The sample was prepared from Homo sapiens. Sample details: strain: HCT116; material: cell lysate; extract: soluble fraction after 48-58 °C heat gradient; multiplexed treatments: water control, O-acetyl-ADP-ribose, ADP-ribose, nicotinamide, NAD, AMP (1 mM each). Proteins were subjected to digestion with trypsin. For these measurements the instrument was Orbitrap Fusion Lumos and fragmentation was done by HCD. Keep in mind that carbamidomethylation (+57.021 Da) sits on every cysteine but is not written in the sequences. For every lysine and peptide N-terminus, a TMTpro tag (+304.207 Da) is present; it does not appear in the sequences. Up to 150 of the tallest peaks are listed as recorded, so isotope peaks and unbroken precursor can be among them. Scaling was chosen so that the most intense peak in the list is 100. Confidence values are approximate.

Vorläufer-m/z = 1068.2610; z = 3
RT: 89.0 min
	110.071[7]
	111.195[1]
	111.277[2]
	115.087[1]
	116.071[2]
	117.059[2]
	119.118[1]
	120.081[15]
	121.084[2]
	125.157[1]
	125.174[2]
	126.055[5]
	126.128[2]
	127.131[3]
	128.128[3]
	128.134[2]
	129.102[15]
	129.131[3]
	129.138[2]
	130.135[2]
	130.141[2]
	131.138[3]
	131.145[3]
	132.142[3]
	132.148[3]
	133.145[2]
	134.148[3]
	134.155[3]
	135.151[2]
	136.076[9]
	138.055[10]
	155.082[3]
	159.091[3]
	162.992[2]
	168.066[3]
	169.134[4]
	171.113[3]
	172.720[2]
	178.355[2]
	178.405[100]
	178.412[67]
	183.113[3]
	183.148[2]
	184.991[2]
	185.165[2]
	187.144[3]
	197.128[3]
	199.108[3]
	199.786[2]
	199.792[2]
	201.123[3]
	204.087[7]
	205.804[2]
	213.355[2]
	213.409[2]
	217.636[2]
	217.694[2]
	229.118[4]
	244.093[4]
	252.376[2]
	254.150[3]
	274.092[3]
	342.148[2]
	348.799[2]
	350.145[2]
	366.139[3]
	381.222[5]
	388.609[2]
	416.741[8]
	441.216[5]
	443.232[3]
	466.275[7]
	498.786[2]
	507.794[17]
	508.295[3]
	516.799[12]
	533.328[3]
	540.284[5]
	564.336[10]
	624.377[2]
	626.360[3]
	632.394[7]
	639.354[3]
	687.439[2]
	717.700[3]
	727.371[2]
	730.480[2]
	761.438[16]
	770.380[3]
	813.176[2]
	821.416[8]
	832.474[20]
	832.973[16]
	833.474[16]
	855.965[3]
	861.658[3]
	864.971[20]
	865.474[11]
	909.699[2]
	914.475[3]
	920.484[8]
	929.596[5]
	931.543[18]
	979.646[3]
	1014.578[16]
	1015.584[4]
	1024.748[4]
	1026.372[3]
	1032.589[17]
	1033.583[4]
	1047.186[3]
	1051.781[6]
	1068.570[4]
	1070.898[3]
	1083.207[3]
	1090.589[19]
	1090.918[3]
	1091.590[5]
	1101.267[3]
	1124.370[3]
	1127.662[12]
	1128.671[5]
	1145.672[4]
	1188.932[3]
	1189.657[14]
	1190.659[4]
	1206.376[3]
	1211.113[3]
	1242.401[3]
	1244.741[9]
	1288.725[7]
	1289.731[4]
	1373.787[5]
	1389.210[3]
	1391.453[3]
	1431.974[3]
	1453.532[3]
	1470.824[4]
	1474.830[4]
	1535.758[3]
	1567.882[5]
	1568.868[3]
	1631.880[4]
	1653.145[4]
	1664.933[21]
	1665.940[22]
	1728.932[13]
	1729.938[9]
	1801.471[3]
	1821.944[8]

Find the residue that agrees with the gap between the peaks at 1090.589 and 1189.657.
The gap amounts to 99.068; the matching residue is valine (V) at residue mass 99.068.

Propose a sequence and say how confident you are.
EVVEAVTIVETPPM(ox)VVVGIVGYVETPR
Confidence in the match: firm

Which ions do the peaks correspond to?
{"1665.94": "y16-CH4SO iso1", "1664.93": "y16-CH4SO", "864.97": "y16^2", "832.47": "b5", "1090.59": "y10", "931.54": "b6", "1032.59": "b7", "833.47": "y16-CH4SO^2 iso1", "832.97": "y16-CH4SO^2", "1014.58": "b7-H2O", "761.44": "b4", "1189.66": "y11", "1728.93": "y16", "1127.66": "b8-H2O", "865.47": "y16^2 iso1", "1729.94": "y16 iso1", "136.08": "imm Y", "1244.74": "b9", "821.42": "y7", "920.48": "y8", "632.39": "b3", "1288.73": "y12", "1567.88": "y15-CH4SO", "1373.79": "b10", "540.28": "int. PPM(ox)VV", "441.22": "int. PPM(ox)V", "1128.67": "b8-H2O iso1", "1091.59": "y10 iso1", "1289.73": "y12 iso1", "1190.66": "y11 iso1", "1145.67": "b8", "1470.82": "y14-CH4SO", "1631.88": "y15", "1015.58": "b7-H2O iso1", "1474.83": "b11", "132.14": "reporter ion", "131.14": "reporter ion", "128.13": "reporter ion", "134.16": "reporter ion", "639.35": "int. PPM(ox)VVV", "443.23": "int. PM(ox)VV", "134.15": "reporter ion", "127.13": "reporter ion", "131.15": "reporter ion", "132.15": "reporter ion", "129.13": "reporter ion", "533.33": "b2", "855.97": "y16-H2O^2", "133.15": "reporter ion", "130.14": "reporter ion", "126.13": "reporter ion", "342.15": "int. PPM(ox)", "135.15": "reporter ion", "130.14": "reporter ion", "129.14": "reporter ion", "128.13": "reporter ion"}

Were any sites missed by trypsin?
There are none.